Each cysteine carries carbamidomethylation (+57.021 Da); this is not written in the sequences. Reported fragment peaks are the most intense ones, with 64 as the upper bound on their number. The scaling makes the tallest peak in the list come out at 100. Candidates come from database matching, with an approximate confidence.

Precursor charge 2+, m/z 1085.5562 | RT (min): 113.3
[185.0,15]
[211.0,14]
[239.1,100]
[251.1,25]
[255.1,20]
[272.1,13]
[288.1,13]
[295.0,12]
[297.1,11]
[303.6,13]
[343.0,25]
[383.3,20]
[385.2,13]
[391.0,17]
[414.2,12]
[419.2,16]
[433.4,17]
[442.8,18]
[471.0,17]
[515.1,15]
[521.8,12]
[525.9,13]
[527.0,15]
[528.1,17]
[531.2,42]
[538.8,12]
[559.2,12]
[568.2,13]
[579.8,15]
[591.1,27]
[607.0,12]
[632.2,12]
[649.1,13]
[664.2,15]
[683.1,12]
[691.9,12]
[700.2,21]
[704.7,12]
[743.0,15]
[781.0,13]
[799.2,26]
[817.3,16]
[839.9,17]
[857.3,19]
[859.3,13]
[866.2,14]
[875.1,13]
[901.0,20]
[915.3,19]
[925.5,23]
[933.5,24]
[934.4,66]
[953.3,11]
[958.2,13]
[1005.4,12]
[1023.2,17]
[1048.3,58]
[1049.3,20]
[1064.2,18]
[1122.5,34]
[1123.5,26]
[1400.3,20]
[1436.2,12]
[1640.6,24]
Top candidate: ARMGDFGVVDYTSLMALAPR
Match confidence: 90%
Not ruled out: none
Error: +12.3 ppm
Matched intensity: 26%
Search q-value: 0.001
Source protein: Putative major head protein (ORF122, F1D1E5)
Protein positions: 2-21
Neutral mass: 2169.098 Da
Marked peaks:
mz,ion
211.0,b2-17
255.1,y2-17
272.1,y2
343.0,y3
527.0,y5
531.2,b5
817.3,b8-17
915.3,b9-18
933.5,b9
1048.3,b10
1049.3,b10 13C
1122.5,y10
1123.5,y10 13C

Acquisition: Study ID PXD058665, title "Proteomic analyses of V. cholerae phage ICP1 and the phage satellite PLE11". The study's record names Vibrio cholerae O1 biovar El Tor str. N16961 and Vibrio phage ICP1_2006_E. Experimental condition: strain: ICP1_2006_Dha_E deltaCRISPR deltacas2-3; material: purified ICP1 virions; genotype: PLE-negative host; treatment: infection with ICP1_2006_Dha_E deltaCRISPR deltacas2-3 at MOI 2.5. Digestion enzyme: trypsin. The peptide ions were fragmented by HCD; the mass spectrometer was Orbitrap Fusion Lumos. Low-resolution MS/MS; allow 0.5 m/z on fragment masses.